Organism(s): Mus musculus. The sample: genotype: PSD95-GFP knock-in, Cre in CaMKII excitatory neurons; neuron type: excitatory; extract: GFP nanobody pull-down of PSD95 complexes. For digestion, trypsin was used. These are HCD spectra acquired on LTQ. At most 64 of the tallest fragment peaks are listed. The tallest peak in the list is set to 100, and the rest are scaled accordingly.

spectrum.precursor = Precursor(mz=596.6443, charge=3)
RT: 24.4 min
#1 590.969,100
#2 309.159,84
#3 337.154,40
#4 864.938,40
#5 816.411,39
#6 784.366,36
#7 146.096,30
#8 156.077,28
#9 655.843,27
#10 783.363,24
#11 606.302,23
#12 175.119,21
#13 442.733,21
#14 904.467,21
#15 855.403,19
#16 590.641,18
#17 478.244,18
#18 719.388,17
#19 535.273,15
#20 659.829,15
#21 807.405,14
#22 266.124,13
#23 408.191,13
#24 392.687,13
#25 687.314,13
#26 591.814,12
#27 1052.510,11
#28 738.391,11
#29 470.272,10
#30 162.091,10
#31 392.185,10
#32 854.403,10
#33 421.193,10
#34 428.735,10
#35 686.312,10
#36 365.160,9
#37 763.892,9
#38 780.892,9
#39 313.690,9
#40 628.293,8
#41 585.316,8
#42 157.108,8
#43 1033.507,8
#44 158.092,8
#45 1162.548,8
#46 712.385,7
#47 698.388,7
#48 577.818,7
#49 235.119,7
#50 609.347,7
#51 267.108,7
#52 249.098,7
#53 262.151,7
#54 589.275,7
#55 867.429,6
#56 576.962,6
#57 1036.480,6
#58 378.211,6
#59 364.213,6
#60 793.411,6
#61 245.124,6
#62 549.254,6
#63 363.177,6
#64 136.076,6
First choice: RAIEREEGQLQLCSR [99%]
Calculated monoisotopic mass: 1786.9108 Da; Precursor mass error: +0.1 ppm; Cleavages seen: 12 of 14; Protein's organism: Mus musculus; Order taken from the database: I3-E4, G8-Q9
Identified fragments: 157.108 -> y1-H2O, 158.092 -> y1-NH3, 175.119 -> y1, 245.124 -> y2-NH3, 262.151 -> y2, 313.690 -> b5^2, 365.160 -> y3, 378.211 -> b6^2, 442.733 -> b7^2, 470.272 -> b4, 478.244 -> y4, 535.273 -> b9^2, 589.275 -> y5-NH3, 590.641 -> parent-H2O^3, 590.969 -> parent-NH3^3, 591.814 -> b10^2, 606.302 -> y5, 609.347 -> b5-NH3, 655.843 -> b11^2, 659.829 -> y11^2, 712.385 -> b12^2, 719.388 -> y6, 738.391 -> b6-NH3, 763.892 -> b13^2, 780.892 -> y13^2, 807.405 -> b14^2, 816.411 -> y14^2, 867.429 -> b7-NH3, 904.467 -> y8, 1033.507 -> y9, 1052.510 -> b9-NH3, 1162.548 -> y10